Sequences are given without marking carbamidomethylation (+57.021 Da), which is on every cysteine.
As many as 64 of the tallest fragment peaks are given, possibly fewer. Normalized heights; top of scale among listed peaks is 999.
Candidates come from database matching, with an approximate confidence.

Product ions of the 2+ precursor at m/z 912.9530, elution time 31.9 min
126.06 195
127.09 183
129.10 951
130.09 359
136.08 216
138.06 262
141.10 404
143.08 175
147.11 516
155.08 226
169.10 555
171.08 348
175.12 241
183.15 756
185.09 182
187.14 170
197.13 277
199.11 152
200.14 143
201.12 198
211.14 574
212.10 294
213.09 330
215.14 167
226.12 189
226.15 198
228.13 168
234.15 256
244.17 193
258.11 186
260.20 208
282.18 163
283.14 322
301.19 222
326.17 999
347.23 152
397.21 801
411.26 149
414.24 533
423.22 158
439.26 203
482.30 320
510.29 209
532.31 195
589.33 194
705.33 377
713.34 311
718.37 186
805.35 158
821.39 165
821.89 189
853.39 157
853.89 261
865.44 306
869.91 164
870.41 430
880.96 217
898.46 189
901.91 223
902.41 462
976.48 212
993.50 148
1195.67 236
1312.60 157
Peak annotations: 147.11 = y1 +K | 234.15 = y2 +S | 347.23 = y3 +L | 589.33 = y5 +NQ | 718.37 = y6 +E | 865.44 = y7 +F | 993.50 = y8 +Q | 215.14 = b2 +IT | 129.10 = y1-H2O | 130.09 = y1-NH3 | 976.48 = y8-NH3 | 197.13 = b2-H2O | 326.17 = b3-H2O | 187.14 = a2
Putative peptide: ITENM[Oxidation]NLQFENQLSK
Confidence: 99%
Other contenders: none found
Modifications: oxidation on M5 | Formula: C77H125N21O28S | Calculated mass: 1823.8724 Da | Matched intensity: 27% | Bonds covered: 8 of 14 | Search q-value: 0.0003 | Protein match: SAP domain-containing protein (CCAR1, A0ABI7XTY3) | Organism: Felis catus | Neutral mass: 1823.891 Da | Residues whose order the peaks leave open: I1-T2, E3-L7, N11-Q12

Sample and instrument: Taxonomy: Felis catus. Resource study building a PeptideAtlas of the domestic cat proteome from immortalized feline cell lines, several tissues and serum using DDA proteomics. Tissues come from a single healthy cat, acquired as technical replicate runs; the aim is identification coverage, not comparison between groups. The sample: material: brain tissue; health: healthy. The digestion used trypsin. The instrument was Q Exactive HF, and the fragmentation method was HCD.